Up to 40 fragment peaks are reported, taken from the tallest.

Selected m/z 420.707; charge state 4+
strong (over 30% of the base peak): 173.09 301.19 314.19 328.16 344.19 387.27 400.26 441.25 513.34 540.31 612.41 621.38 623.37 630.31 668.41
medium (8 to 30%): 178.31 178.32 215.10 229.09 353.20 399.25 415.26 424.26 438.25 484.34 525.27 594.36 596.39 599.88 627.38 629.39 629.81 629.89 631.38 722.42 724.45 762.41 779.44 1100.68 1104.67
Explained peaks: no assignments
Best hit: C(cam)AHWPAGTSLSSLHR
How sure: low, 60%
Runners-up: anything else - low, 40%
Neutral mass: 1678.799 Da

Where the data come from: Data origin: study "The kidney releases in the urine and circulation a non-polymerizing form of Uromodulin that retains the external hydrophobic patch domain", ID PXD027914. Recorded for this sample: organism: Homo sapiens; method: Orbitrap Fusion Lumos, trypsin digest, EThcD. Protein cleavage by trypsin. Frag. method: EThcD.